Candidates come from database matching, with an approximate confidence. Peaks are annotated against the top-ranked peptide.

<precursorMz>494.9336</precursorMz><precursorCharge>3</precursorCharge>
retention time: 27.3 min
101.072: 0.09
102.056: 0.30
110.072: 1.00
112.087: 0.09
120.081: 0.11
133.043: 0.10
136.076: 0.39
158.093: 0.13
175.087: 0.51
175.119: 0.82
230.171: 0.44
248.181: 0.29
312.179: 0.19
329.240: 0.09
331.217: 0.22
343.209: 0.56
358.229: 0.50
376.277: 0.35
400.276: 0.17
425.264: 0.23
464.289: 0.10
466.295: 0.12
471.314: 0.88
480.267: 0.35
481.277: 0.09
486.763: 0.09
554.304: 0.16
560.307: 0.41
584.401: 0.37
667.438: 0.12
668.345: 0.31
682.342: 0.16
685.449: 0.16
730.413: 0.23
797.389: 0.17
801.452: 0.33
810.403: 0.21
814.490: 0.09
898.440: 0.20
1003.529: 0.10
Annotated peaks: y1 +R (175.119) | y3 +PA (343.209) | y4 +H (480.267) | y5 +W(ox) (682.342) | y7 +GA (810.403) | b1 +(tmt)-V (329.240) | b2 +A (400.276) | b3 +C(cam) (560.307) | b5 +IG (730.413) | b6 +A (801.452) | b7 +W(ox) (1003.529) | y1-NH3 (158.093) | immonium H (110.072) | immonium R-NH3 (112.087) | immonium C(cam) (133.043) | whole tag (230.171)
Call: (tmt)-VAC(cam)IGAW(ox)HPAR
Assignment confidence: fairly high, 90%
Other contenders: none in contention
Mods: a TMT 6/10/11-plex tag on the N-terminus, carbamidomethylation on C3 and oxidation on W7 | Formula: C63[13C]4H104N19[15N]O16S | Calculated monoisotopic mass: 1481.7764 Da | Matched intensity: 46% | Observed mass: 1481.779 Da | Stretches of unproven order: P9-A10

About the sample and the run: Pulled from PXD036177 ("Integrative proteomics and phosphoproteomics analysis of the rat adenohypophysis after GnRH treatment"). Source species: Rattus norvegicus. Peptides were generated by digestion with trypsin. Instrument = Q Exactive HF; fragmentation = HCD.